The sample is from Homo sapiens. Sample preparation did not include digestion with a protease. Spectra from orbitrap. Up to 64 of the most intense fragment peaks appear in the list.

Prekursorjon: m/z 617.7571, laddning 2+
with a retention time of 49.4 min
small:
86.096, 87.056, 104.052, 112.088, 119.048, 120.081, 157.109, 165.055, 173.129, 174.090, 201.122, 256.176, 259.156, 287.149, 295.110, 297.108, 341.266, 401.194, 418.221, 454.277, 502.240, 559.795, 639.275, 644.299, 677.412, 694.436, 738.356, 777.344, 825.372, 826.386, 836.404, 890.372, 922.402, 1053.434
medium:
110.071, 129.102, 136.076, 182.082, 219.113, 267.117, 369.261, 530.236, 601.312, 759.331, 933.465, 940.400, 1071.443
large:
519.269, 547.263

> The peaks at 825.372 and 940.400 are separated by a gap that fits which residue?
The step is 115.028; aspartate (D) has residue mass 115.027 and matches it.

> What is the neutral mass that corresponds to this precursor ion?
1233.500 Da, the result of (m/z minus 1.00728) times 2.

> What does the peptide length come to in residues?
A total of 10 residues.

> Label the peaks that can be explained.
182.082 y(1) +Y, 297.108 y(2) +D, 639.275 y(5) +RDA, 825.372 y(7) +SV, 940.400 y(8) +D, 1071.443 y(9) +M, 295.110 b(2) +YM, 1053.434 b(9), 922.402 y(8)-H2O, 267.117 a(2), 104.052 immonium M, 112.088 immonium R-NH3, 136.076 immonium Y

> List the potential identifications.
YMDSVRDADY (99%)